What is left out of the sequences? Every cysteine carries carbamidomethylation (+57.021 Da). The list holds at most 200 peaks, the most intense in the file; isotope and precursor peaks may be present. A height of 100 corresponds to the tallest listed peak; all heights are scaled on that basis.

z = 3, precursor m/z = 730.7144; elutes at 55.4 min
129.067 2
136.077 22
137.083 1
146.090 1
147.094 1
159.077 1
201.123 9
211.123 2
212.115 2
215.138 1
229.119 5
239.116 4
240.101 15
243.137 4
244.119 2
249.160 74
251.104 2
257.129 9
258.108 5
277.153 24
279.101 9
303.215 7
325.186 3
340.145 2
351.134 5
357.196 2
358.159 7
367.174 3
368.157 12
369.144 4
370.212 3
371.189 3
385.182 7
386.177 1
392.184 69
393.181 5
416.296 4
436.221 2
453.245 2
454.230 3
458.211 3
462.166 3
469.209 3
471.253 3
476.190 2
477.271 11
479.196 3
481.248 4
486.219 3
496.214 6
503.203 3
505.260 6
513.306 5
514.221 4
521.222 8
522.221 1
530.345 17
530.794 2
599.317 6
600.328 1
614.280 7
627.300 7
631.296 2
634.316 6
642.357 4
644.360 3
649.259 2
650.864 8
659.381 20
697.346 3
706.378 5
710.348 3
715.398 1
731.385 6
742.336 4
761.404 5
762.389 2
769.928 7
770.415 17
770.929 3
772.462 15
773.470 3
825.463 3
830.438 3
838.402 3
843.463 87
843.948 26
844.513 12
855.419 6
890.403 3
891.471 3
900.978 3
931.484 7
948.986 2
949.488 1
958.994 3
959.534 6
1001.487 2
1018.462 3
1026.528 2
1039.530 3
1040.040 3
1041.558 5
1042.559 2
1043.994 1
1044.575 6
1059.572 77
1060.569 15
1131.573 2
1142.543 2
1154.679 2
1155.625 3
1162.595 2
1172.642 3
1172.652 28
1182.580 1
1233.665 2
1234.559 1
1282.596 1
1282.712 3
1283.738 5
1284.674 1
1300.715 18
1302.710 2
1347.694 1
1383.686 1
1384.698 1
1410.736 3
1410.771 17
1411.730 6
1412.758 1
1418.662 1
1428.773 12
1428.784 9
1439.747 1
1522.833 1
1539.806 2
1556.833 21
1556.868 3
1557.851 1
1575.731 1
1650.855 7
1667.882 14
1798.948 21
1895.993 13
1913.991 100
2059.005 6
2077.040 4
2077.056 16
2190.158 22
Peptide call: LYDIEQQQITDALENIRK, probability 99%
Elemental formula: C95H156N26O33
Intensity explained: 77%
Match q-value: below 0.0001
Measured neutral mass: 2189.121 Da
Identified fragments: 1913.991 y16, 843.463 y14++, 1059.572 y9, 249.160 a2, 392.184 b3, 1172.652 y10, 277.153 b2, 2190.158 parent, 136.077 imm. Y, 1798.948 y15, 1556.833 y13, 659.381 y5, 1300.715 y11, 770.415 y13-NH3++, 1410.771 y12-H2O, 530.345 y4, 2077.056 y17, 240.101 int(EQ-H2O), 1060.569 y9 isotope, 772.462 y6, 1667.882 y14-H2O, 1895.993 y16-H2O, 477.271 a4, 279.101 int(YD), 201.123 int(DI-CO), 1428.784 y12, 521.222 int(YDIE), 650.864 y11++, 385.182 int(QQQ), 769.928 y13-H2O++, 303.215 y2, 358.159 int(DIE), 505.260 b4, 2059.005 y17-H2O, 634.316 b5, 1411.730 y12-NH3, 706.378 y12-NH3++, 258.108 int(EQ), 513.306 y4-NH3, 393.181 b3 isotope, 229.119 int(DI), 1041.558 y9-H2O, 416.296 y3, 642.357 y5-NH3, 243.137 int(IE), 514.221 int(EQQQ), 1018.462 b8, 890.403 b7, 1155.625 y10-NH3, 371.189 int(IEQ), 770.929 y13-NH3++ isotope, 471.253 y8-NH3++, 891.471 y15-NH3++, 486.219 int(DIEQ), 1282.712 y11-H2O, 825.463 y7-H2O, 370.212 int(QQI), 773.470 y6 isotope, 340.145 int(DIE-H2O), 948.986 y16-NH3++, 762.389 b6, 1001.487 b8-NH3, 251.104 int(YD-CO), 1539.806 y13-NH3, 1131.573 b9, 1154.679 y10-H2O, 1042.559 y9-H2O isotope, 215.138 int(IT), 600.328 y15+++, 522.221 int(YDIE) isotope, 1418.662 b12, 137.083 imm. Y isotope, 949.488 y16-NH3++ isotope, 1557.851 y13 isotope

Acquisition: Protease used: trypsin.